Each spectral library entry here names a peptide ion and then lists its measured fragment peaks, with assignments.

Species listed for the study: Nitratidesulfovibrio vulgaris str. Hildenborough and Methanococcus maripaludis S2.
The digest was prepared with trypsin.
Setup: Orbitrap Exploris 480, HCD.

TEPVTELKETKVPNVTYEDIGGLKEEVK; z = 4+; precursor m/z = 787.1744
102.055 36 immonium E
108.100 37
129.102 193 y1-H2O
130.087 45 y1-NH3
140.071 62
147.113 101 y1
168.066 44
169.134 145 PV-CO internal
185.092 51
197.129 111 PV internal
203.103 516 a2
212.104 65 PN internal
231.098 390 b2
246.182 138 y2
311.172 59 VPN internal
427.219 73 b4
430.249 55 y8++
444.246 57
486.791 149 y9++
513.796 66
540.306 43 PVTEL internal
554.329 38
563.331 193
597.646 228 y16+++
630.666 35 y17+++
632.363 41 y5
654.385 36
678.376 45 b12++
690.358 35 y12++
718.414 62
718.906 44
725.394 70
729.647 684 y26++++
729.899 999 y26++++ isotope
740.885 77 y13++
757.411 37
757.648 43
768.938 46
790.416 50 y14++
802.472 51 y7
819.351 51
830.462 55 y22+++
847.437 41 y15++
859.491 206 y8
890.805 65
895.966 487 y16++
907.156 175 y24+++
929.532 58
940.178 44 y25+++
945.496 62 y17++
966.532 43
972.530 868 y26+++
1009.540 39 y18++
1026.590 47
1060.071 36 y19++
1087.579 123
1088.043 55
1124.599 36 y20++
1125.646 145
1188.648 39 y21++
1216.642 62 y11
1355.749 36 b12
1379.719 42 y12
1480.753 45 y13
ID confidence: 99%

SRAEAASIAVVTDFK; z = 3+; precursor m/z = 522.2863
104.054 80
110.072 53
120.082 144 immonium F
129.103 399 y1-H2O
143.118 390 AV-CO internal
147.113 170 y1
157.134 141 IA-CO internal
167.020 51
171.114 175 AV internal
171.150 76 VV-CO internal
173.129 124 SI-CO internal
175.120 77
183.114 49 SI-H2O internal
185.130 97 IA internal
185.166 83
199.144 67 VV internal
199.181 67
201.124 265 SI internal
229.120 85
234.146 54
282.147 62
294.182 360 y2
300.156 49
316.152 57 VTD internal
316.711 48
328.163 48 b7-H2O++
337.170 90 b7++
358.214 58
370.708 90
384.704 91 b8-H2O++
393.715 52 b8++
409.210 183 y3
429.231 55 b9++
444.220 49 b4
510.257 433 y4
513.825 174
515.261 125 b5
553.285 60
558.302 69 a6
586.295 284 b6
609.328 655 y5
613.325 70
624.300 61
632.417 528
645.334 109 a7
648.295 53
655.319 647 b7-H2O
673.329 999 b7
699.337 47
708.396 539 y6
745.492 67
749.396 61
755.345 85
758.421 199 a8
779.432 588 y7
786.413 359 b8
802.472 54
816.536 251
829.454 89 a9
857.454 358 b9
859.477 71
892.512 55 y8
957.535 59
992.490 61
ID confidence: 99%